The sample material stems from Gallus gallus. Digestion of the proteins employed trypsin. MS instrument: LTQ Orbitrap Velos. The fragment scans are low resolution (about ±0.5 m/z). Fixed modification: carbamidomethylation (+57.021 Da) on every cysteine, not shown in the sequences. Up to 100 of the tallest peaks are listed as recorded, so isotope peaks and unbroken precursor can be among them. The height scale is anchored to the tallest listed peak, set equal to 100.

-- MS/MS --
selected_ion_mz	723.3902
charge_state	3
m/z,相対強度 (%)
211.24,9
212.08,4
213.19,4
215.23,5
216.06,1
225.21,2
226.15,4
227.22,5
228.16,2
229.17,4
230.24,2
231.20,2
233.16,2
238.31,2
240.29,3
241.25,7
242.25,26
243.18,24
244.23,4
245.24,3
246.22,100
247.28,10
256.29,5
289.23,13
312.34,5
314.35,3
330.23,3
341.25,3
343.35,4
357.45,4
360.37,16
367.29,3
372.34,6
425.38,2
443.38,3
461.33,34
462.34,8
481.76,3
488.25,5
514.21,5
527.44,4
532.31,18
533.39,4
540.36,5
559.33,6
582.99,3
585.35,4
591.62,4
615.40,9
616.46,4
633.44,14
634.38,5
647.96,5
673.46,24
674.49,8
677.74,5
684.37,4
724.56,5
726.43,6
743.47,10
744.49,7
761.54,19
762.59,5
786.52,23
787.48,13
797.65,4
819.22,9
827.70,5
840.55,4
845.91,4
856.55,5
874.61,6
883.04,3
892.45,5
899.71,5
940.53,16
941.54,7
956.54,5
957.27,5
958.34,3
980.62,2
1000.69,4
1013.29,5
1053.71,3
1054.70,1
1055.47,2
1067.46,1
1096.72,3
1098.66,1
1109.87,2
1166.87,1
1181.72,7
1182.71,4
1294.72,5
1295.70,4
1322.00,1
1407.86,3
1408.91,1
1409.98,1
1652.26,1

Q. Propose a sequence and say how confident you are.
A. IPVASEDEVLQLLQTATANR (prob. 0.99)

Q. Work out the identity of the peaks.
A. 211.24 b(2)+, 289.23 y(2)+, 360.37 y(3)+, 443.38 y(4)-H2O+, 461.33 y(4)+, 462.34 y(4)+ iso1, 527.44 b(10)++, 532.31 y(5)+, 533.39 y(5)+ iso1, 633.44 y(6)+, 634.38 y(6)+ iso1, 647.96 b(12)++, 743.47 y(7)-H2O+, 761.54 y(7)+, 762.59 y(7)+ iso1, 786.52 y(14)++, 819.22 b(15)++, 856.55 y(8)-H2O+, 874.61 y(8)+, 940.53 b(9)+, 941.54 b(9)+ iso1, 1053.71 b(10)+, 1054.70 b(10)+ iso1, 1181.72 b(11)+, 1182.71 b(11)+ iso1, 1294.72 b(12)+, 1295.70 b(12)+ iso1, 1407.86 b(13)+, 1408.91 b(13)+ iso1

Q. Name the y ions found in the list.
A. y2, y3, y4, y5, y6, y7, y8 and y14.

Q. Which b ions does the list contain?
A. b2, b9, b10, b11, b12, b13 and b15.

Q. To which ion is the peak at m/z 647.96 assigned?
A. The peak at m/z 647.96 is b(12)++: the first 12 residues (IPVASEDEVLQL), charge 2+.

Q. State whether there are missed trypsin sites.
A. None.